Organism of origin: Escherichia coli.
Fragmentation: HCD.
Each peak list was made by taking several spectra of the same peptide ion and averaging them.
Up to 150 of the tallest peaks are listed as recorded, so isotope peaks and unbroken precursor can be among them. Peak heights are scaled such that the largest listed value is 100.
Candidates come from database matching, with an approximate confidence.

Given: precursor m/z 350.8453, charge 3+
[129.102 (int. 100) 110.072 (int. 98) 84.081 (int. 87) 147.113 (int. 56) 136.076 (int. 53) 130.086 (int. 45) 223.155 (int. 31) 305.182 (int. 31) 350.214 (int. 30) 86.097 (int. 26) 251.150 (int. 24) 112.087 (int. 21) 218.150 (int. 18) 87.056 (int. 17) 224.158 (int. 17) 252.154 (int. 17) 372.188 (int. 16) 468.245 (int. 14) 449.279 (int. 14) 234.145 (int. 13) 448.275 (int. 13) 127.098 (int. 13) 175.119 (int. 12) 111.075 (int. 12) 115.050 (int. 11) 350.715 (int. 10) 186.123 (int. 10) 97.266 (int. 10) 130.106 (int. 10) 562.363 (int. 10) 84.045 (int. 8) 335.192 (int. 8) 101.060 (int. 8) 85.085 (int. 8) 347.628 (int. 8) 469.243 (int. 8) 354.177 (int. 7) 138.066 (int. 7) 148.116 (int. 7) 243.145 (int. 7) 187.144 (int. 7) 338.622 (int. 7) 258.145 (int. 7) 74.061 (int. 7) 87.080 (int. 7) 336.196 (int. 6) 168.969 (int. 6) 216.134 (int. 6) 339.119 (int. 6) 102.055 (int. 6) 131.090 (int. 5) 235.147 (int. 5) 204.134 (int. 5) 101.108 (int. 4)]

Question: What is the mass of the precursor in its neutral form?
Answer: With 1.00728 as the proton mass, (m/z − 1.00728) × 3 = 1049.514 Da.

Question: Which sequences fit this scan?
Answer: GGKEPNYSAK (prob. 99%)

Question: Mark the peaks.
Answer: y1++ (74.061), imm(E-H2O) (84.045), imm(K-NH3) (84.081), imm(K-NH3) isotope (85.085), a2+ (87.056), imm(K) (101.108), imm(E) (102.055), b2+ (115.050), y1-H2O+ (129.102), y1-NH3+ (130.086), y1-H2O+ isotope (130.106), y1-NH3+ isotope (131.090), imm(Y) (136.076), y1+ (147.113), y1+ isotope (148.116), y2+ (218.150), b3+ (243.145), y3+ (305.182), b4-H2O+ (354.177), b4+ (372.188), y4+ (468.245), internal KEPN (469.243)

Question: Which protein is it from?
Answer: Phospho-2-dehydro-3-deoxyheptonate aldolase, Phe-sensitive (aroG, P0AB91), residues 235 to 244.

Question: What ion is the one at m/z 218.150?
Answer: Peak m/z 218.150 -> y2+: the last 2 residues (AK), charge 1+.

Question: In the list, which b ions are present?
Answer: b2, b3 and b4.